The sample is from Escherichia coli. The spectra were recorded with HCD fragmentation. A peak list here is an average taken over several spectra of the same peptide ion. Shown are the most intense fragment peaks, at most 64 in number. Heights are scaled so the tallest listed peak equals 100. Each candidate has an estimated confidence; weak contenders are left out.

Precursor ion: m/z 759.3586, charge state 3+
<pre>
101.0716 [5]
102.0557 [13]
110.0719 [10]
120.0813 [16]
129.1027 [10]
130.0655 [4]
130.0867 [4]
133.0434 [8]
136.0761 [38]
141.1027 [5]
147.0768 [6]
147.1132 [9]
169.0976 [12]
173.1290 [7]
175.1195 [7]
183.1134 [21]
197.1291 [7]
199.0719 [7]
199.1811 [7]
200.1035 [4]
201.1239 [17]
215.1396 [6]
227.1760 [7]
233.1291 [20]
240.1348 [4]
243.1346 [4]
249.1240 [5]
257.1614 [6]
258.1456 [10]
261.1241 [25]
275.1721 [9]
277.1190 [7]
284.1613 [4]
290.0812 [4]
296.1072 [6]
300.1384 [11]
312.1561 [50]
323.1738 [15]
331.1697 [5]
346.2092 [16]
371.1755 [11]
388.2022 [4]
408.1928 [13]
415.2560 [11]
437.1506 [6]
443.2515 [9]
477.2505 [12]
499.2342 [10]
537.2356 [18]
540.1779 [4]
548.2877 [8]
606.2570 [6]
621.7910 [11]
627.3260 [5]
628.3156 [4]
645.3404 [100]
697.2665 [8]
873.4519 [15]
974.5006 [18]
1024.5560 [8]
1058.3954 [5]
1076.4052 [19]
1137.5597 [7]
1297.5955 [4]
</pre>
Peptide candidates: {"LSEIPYFEC[+57.0215]YTDIPAMAQK": "confident"}
PTMs: carbamidomethylation on C9 | Molecular formula: C103H154N22O32S2 | Monoisotopic mass: 2275.0541 Da | Matched intensity: 82%
Ion assignments:
147.11 y1
275.17 y2
346.21 y3
477.25 y4
548.29 y5
645.34 y6
323.17 y6^2+
873.45 y8
974.50 y9
1137.56 y10
1297.60 y11
201.12 b2
443.25 b4
129.10 y1-18
130.09 y1-17
257.16 y2-18
258.15 y2-17
628.32 y6-17
183.11 b2-18
312.16 b3-18
173.13 a2
415.26 a4
141.10 internal PA-28
169.10 internal PA
200.10 internal AQ
215.14 internal EI-28
233.13 internal PY-28
243.13 internal EI
249.12 internal FE-28
261.12 internal PY
277.12 internal FE
290.08 internal EC[+57.0215]
300.14 internal PAM
371.18 internal PAMA
408.19 internal PYF
437.15 internal FEC[+57.0215]
499.23 internal PAMAQ
537.24 internal PYFE
540.18 internal C[+57.0215]YTD
697.27 internal PYFEC[+57.0215]
101.07 immonium Q
102.06 immonium E
120.08 immonium F
133.04 immonium C(cam)
136.08 immonium Y